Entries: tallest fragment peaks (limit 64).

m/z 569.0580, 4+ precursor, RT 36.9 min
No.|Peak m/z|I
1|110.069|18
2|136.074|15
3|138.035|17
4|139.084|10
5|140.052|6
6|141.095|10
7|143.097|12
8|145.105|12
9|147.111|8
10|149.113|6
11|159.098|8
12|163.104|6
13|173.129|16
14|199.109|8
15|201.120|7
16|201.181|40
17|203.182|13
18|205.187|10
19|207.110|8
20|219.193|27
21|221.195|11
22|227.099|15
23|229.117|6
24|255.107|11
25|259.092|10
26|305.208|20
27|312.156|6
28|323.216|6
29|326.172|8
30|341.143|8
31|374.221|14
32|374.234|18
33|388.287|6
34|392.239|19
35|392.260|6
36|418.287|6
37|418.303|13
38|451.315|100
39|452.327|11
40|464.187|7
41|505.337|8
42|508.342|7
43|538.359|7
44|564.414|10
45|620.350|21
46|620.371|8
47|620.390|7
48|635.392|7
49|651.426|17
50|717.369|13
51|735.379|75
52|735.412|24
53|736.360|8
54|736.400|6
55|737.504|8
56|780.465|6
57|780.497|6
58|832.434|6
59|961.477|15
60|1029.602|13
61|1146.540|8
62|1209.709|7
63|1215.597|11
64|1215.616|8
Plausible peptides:
- [iTRAQ8plex]-SLDDPENASFLESIK[iTRAQ8plex] - near certain
Precursor error: -0.8 ppm
Share of listed intensity explained: 38%
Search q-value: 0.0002
Observed mass: 2272.203 Da
Fragment assignments:
mz,ion
451.315,y1
651.426,y3
780.465,y4
392.239,b1
505.337,b2
620.350,b3
735.379,b4
832.434,b5
961.477,b6
1146.540,b8
717.369,b4-H2O
1215.597,b9-H2O
341.143,PEN internal
305.208,whole tag

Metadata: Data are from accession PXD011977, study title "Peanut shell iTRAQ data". The sample was sourced from Arachis hypogaea. Conditions of this sample: run type: fraction series; material: shell; extract: high-pH reversed-phase peptide fraction; itraq channels: mixed treatment conditions. Digestion: trypsin. Source instrument: TripleTOF 5600.